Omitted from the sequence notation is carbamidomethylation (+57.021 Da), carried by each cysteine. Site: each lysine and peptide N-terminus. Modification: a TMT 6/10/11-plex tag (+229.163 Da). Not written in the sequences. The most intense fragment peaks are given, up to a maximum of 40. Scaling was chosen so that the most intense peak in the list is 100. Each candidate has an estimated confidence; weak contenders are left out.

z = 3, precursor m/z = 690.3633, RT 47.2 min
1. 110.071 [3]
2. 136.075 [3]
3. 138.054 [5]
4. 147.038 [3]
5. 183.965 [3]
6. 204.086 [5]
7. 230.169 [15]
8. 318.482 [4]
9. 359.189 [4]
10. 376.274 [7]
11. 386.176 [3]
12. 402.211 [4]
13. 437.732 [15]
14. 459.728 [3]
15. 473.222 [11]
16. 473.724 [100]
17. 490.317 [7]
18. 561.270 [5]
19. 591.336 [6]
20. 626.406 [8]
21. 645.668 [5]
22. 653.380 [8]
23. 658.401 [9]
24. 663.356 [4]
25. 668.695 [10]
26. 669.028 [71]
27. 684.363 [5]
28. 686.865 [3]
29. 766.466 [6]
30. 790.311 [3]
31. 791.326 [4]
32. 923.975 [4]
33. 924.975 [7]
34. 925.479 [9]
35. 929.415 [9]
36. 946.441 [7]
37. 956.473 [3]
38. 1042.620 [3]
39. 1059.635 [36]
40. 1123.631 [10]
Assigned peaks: 136.075 is imm. Y; 230.169 is intact tag; 359.189 is b4++; 376.274 is y1; 386.176 is int. DRN; 473.724 is b6++; 490.317 is y2; 561.270 is b3; 653.380 is y3; 669.028 is p-CH4SO+++; 684.363 is p-H2O+++; 766.466 is y4; 929.415 is b6-NH3; 946.441 is b6; 1059.635 is y7-CH4SO; 1123.631 is y7
Best candidate: SEDRNDPM[Oxidation]LLYNK
Confidence in the match: very high, 99%
Runners-up: none
Formula: C83[13C]8H147N21[15N]2O29S | Monoisotopic mass: 2068.0665 Da | Mass error: +0.8 ppm | Explained intensity: 69% | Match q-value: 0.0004 | Protein's organism: Felis catus | Stretches of unproven order: S1-D3, N5-D6, P7-L9

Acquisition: Species of origin: Felis catus. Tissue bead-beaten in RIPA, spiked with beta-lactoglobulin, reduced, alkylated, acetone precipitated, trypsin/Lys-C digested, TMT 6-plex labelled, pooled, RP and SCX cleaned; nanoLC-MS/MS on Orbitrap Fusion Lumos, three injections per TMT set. Recorded for this sample: material: kidney cortex. The digestion used trypsin. Measurements were performed with Orbitrap Fusion Lumos as the instrument.